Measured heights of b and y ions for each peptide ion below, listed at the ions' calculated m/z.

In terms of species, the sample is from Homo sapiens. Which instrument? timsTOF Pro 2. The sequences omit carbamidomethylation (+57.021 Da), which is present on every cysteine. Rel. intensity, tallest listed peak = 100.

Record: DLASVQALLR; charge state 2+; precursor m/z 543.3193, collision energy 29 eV
229.118 15 b2+
288.203 5 y2+
300.155 31 b3+
387.187 10 b4+
401.287 10 y3+
472.324 28 y4+
486.256 2 b5+
600.383 69 y5+
614.314 5 b6+
685.352 4 b7+
699.451 46 y6+
786.483 100 y7+
798.436 3 b8+
857.520 70 y8+
911.520 2 b9+
970.604 1 y9+

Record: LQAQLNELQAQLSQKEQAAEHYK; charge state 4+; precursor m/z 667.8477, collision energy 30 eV
242.150 20 b2+
313.187 15 b3+
324.161 31 y5++
441.246 23 b4+
447.235 25 y3+
552.278 21 y9++
554.330 36 b5+
616.307 15 y10++
647.315 23 y5+
659.823 30 y11++
668.373 11 b6+
716.365 31 y12++
718.352 21 y6+
780.394 36 y13++
797.415 100 b7+
815.913 54 y14++
846.410 12 y7+
879.942 46 y15++
910.499 17 b8+
911.987 16 b16++
936.484 27 y16++
975.453 4 y8+
976.016 10 b17++
1001.005 17 y17++
1038.558 12 b9+
1058.027 25 y18++
1103.548 4 y9+
1111.574 14 b20++
1114.569 13 y19++
1231.607 21 y10+
1318.639 19 y11+
1431.723 15 y12+

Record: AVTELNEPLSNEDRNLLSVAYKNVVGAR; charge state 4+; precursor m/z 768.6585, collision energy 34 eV
401.203 40 b4+
501.314 60 y5+
582.330 75 y11++
615.357 60 y6+
628.330 45 b6+
743.452 28 y7+
757.373 100 b7+
854.425 14 b8+
906.516 32 y8+
952.521 67 y17++
954.987 42 b17++
977.553 72 y9+
1163.653 31 y11+

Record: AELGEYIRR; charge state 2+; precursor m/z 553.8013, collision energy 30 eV
201.087 38 b2+
314.171 27 b3+
444.304 47 y3+
500.235 26 b5+
607.367 26 y4+
663.298 14 b6+
736.410 47 y5+
776.383 97 b7+
793.432 91 y6+
906.516 100 y7+
932.484 77 b8+
1035.558 36 y8+

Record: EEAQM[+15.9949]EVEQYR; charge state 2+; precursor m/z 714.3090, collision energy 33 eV
259.092 77 b2+
330.130 71 b3+
338.182 56 y2+
458.188 15 b4+
466.241 66 y3+
595.283 38 y4+
605.224 33 b5+
694.352 100 y5+
734.266 28 b6+
823.394 49 y6+
833.335 34 b7+
962.377 33 b8+
970.430 46 y7+
1090.436 15 b9+
1098.488 14 y8+
1169.526 13 y9+
1253.499 16 b10+

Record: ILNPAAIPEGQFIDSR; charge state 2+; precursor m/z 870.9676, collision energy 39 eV
227.175 11 b2+
262.151 12 y2+
341.218 5 b3+
377.178 8 y3+
438.271 6 b4+
490.262 8 y4+
509.308 9 b5+
580.345 32 b6+
637.330 10 y5+
693.429 51 b7+
765.389 4 y6+
790.482 6 b8+
822.410 15 y7+
919.525 6 b9+
951.453 6 y8+
976.546 7 b10+
1048.506 100 y9+
1161.590 12 y10+
1232.627 8 y11+
1251.673 3 b12+
1303.664 6 y12+
1364.757 6 b13+
1400.717 7 y13+

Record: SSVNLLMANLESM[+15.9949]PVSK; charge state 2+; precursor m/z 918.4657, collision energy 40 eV
234.145 67 y2+
333.213 55 y3+
430.266 100 y4+
501.267 77 b5+
577.301 79 y5+
614.351 87 b6+
664.333 74 y6+
745.391 32 b7+
793.376 15 y7+
816.428 48 b8+
1020.503 30 y9+
1043.555 33 b10+
1222.581 29 y11+
1335.665 14 y12+
1406.665 29 b13+

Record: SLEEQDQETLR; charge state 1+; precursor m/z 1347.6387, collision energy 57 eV
389.251 48 y3+
646.352 100 y5+
830.353 20 b7+
889.437 20 y7+
1018.480 27 y8+
1060.443 8 b9+

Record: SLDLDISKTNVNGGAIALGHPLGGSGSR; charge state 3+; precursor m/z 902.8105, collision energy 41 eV
316.150 46 b3+
434.225 82 y9++
519.278 95 y11++
544.261 57 b5+
554.797 93 y12++
611.339 37 y13++
657.345 38 b6+
675.368 20 y15++
679.352 30 b13++
730.384 43 y8+
743.381 48 b15++
744.377 34 b7+
760.900 36 y17++
799.923 40 b16++
810.434 45 y18++
835.441 42 b17++
867.443 78 y9+
867.456 71 y19++
872.472 28 b8+
917.980 52 y20++
924.465 47 y10+
973.520 32 b9+
982.027 47 y21++
989.024 29 b20++
1025.543 74 y22++
1037.550 8 y11+
1082.085 100 y23++
1094.092 44 b22++
1108.586 35 y12+
1139.599 18 y24++
1186.631 23 b11+

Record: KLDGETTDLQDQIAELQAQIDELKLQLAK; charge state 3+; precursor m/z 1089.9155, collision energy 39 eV
331.234 48 y3+
357.213 49 b3+
700.472 44 y6+
973.484 40 b9+
1084.102 100 y19++
1298.768 38 y11+
1344.628 41 b12+
1369.805 43 y12+

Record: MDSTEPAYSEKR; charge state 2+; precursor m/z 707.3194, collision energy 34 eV
247.075 28 b2+
303.214 67 y2+
334.107 38 b3+
432.257 40 y3+
435.154 36 b4+
519.289 47 y4+
564.197 6 b5+
661.250 28 b6+
682.352 47 y5+
732.287 18 b7+
753.389 36 y6+
850.442 100 y7+
895.350 34 b8+
979.484 13 y8+
1080.532 42 y9+
1111.425 20 b10+
1167.564 39 y10+
1282.591 31 y11+